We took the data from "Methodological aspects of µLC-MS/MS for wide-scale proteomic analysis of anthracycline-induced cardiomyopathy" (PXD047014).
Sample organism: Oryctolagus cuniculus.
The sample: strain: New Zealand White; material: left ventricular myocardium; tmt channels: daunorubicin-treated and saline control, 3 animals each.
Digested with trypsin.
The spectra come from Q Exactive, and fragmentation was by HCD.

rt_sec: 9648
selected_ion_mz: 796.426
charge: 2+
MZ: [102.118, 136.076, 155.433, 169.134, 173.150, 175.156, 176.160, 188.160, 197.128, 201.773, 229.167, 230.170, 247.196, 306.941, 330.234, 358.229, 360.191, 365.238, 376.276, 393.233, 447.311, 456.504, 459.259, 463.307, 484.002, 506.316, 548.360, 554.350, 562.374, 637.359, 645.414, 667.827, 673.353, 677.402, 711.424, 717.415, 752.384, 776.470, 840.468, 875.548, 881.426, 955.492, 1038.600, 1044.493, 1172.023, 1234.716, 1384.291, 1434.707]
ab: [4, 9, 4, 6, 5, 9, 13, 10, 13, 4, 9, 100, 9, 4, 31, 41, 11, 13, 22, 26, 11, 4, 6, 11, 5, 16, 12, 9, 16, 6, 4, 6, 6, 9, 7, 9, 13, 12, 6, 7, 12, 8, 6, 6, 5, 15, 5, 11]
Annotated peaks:
376.276 → y1
447.311 → y2
548.360 → y3
711.424 → y4
840.468 → y5
955.492 → y6
393.233 → b1
506.316 → b2
637.359 → b3
752.384 → b4
881.426 → b5
1044.493 → b6
365.238 → a1
136.076 → imm Y
230.170 → tag ion
Possible peptides:
1. [+229.1629]-YLMDEYTAK[+229.1629], almost certain, 99%
Bond coverage: 8 of 8 | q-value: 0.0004 | Protein: Myomesin 2 (MYOM2, G1T4T6) | Position in protein: 27-35 | Residues whose order the peaks leave open: none
Probable co-eluting peptide: [+229.1629]-QPVYVVDVSK[+229.1629], 2+, precursor 796.48. Ions: y2 463.307, b3 554.350, y3 562.374, y4 677.402, b4 717.415, y5 776.470, y7 1038.600, y9 1234.716